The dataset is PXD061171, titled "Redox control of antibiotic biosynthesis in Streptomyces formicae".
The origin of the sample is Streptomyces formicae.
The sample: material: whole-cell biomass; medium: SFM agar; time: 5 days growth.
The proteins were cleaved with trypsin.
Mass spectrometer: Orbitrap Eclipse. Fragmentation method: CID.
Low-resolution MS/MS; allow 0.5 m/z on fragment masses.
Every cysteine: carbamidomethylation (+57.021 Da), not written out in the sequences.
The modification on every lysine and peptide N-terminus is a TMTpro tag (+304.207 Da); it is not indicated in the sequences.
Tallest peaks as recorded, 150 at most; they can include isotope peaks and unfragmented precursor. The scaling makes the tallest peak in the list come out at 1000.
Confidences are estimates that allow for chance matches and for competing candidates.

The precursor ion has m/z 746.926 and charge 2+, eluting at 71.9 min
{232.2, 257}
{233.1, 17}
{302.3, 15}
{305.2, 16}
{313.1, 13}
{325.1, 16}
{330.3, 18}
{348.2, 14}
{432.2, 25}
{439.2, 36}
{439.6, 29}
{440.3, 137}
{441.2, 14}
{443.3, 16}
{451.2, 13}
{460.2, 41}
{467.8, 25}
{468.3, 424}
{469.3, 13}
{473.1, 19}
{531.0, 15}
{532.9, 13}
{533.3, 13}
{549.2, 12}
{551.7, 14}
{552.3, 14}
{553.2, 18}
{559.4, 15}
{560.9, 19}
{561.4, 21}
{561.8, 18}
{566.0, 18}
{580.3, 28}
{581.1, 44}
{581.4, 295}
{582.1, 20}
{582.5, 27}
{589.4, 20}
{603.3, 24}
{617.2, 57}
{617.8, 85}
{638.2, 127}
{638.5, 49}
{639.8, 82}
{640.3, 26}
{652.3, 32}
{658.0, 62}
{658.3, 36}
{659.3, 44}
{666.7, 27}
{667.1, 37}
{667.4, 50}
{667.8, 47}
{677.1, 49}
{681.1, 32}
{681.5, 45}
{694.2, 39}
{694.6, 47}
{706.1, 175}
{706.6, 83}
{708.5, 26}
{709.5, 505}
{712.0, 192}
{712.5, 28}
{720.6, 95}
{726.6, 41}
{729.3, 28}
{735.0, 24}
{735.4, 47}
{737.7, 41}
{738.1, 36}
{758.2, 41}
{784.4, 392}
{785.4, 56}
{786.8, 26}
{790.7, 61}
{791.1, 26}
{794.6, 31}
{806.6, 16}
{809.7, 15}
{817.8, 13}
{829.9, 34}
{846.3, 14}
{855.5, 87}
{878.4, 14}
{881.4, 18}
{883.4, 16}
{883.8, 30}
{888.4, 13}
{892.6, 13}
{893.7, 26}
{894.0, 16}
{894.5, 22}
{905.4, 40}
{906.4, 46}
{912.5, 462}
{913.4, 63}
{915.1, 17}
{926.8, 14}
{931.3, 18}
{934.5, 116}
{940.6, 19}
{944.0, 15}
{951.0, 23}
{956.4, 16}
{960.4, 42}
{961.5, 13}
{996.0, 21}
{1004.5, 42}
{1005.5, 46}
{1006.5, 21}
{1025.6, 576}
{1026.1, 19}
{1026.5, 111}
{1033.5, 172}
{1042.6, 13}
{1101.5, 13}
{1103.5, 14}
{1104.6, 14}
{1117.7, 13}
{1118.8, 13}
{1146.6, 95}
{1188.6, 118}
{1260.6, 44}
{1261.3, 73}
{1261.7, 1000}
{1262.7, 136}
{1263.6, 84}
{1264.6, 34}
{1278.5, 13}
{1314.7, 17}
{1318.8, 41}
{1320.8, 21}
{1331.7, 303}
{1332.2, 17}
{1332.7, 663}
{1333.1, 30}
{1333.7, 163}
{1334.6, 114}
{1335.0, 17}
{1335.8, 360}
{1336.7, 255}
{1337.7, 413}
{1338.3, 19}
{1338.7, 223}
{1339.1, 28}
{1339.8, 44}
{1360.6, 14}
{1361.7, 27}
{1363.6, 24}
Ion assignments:
232.2 y2
440.3 a1
460.2 y4
468.3 b1
469.3 b1 13C
581.4 b2
638.2 b3
681.5 a4
709.5 b4
784.4 y8
785.4 y8 13C
855.5 y9
912.5 y10
913.4 y10 13C
934.5 b7
1025.6 y11
1033.5 b8
1146.6 b9
1261.7 b10
1262.7 b10 13C
1318.8 b11
Interpretation: YLGAPGAVLDGR
Chance of being right: 99%
Other contenders: none
Elemental formula: C61[13C]7H110N16[15N]2O19
Theoretical neutral mass: 1491.8370 Da
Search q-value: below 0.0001
Species: Streptomyces formicae
Observed mass: 1491.837 Da
Stretches of unproven order: P5-A7